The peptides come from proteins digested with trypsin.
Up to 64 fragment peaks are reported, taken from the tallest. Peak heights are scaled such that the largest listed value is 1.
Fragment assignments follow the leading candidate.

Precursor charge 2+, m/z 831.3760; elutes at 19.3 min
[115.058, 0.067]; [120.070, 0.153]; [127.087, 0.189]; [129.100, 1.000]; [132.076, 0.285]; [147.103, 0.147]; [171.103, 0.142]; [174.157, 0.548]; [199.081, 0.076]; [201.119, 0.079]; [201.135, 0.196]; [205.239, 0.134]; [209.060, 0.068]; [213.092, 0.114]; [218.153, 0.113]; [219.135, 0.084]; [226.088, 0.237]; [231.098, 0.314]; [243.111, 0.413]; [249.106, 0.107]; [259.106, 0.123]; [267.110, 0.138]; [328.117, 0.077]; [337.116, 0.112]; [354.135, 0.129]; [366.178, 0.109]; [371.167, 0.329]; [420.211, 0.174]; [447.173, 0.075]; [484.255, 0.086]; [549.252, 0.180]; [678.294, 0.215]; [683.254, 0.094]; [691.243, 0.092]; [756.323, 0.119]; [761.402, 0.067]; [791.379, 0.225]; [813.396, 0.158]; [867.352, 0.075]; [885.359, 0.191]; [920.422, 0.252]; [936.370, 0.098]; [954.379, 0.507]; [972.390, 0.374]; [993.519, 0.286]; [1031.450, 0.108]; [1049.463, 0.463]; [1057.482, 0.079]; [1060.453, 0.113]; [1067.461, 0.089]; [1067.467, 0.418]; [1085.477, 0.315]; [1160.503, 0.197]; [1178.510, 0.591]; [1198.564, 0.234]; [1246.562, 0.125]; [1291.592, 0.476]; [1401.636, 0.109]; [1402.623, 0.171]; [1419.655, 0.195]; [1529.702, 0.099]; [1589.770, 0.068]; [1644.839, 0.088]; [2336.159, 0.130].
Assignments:
- 218.15: y(2) +AK
- 420.21: y(4) +SD
- 549.25: y(5) +E
- 678.29: y(6) +E
- 791.38: y(7) +L
- 920.42: y(8) +E
- 1049.46: y(9) +E
- 1178.51: y(10) +E
- 1291.59: y(11) +L
- 1419.66: y(12) +Q
- 243.11: b(2) +NQ
- 371.17: b(3) +Q
- 484.26: b(4) +L
- 1031.45: y(9)-H2O
- 1160.50: y(10)-H2O
- 1401.64: y(12)-H2O
- 1402.62: y(12)-NH3
- 1529.70: y(13)-H2O
Possible identities:
* NQQLEEELEESDAK, 0.99
PTMs: none
Elemental formula: C67H108N18O31
Calculated monoisotopic mass: 1660.7428 Da
Mass error: -3.2 ppm
Bond coverage: 10 of 13
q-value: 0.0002
Observed mass: 1660.737 Da